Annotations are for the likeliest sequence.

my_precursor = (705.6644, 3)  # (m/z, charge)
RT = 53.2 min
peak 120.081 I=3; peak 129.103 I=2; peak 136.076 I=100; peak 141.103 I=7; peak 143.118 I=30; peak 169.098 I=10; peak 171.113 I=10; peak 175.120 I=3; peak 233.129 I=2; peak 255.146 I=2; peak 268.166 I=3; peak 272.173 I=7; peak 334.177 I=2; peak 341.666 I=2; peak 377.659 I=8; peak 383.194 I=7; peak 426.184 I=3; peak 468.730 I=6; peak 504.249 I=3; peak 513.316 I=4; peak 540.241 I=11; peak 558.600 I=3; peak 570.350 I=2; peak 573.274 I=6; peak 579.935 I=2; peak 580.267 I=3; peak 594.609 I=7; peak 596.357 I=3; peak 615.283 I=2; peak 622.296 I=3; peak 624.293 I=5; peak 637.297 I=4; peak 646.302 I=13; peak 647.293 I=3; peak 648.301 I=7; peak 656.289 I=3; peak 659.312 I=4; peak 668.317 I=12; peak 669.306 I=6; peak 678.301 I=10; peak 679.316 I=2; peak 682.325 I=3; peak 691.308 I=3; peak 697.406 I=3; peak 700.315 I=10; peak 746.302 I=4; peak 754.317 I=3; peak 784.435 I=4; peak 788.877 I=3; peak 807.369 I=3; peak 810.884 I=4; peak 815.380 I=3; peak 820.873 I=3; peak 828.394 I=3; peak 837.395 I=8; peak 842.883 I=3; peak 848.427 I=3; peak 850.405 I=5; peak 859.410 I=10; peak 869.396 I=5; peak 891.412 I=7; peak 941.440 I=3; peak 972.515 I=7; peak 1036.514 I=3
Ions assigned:
175.120,y1 +R
272.173,y2 +P
513.316,y4 +LQ
848.427,y7 +STM(ox)
1036.514,y9 +ST
807.369,y14^2
842.883,y15^2 +A
891.412,y16^2 +P
594.609,y16^3
171.113,b2 +GI
334.177,b3 +Y
754.317,b7
255.146,y2-NH3
596.357,y5-CH4SO
697.406,y6-CH4SO
784.435,y7-CH4SO
972.515,y9-CH4SO
810.884,y15-CH4SO^2
859.410,y16-CH4SO^2
143.118,a2
141.103,internal PA-CO
169.098,internal PA
268.166,internal PAV
136.076,immonium Y
Best hit: GIYPAVDPLDSTSTM(ox)LQPR and a potassium ion in place of a proton (+37.956 Da), position not fixed by the fragments (prob. 75%) / something unlisted (prob. 25%)

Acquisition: The sample is from Triticum aestivum. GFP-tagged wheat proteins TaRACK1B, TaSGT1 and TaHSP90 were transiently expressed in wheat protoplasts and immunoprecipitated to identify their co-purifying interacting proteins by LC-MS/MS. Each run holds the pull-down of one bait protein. Conditions of this sample: material: protoplasts; genotype: transient expression of TaSGT1-GFP; treatment: bait TaSGT1-GFP; time: 16 h after transfection; extract: immunoprecipitation eluate. Cleavage enzyme: trypsin. Fragmentation was done with HCD.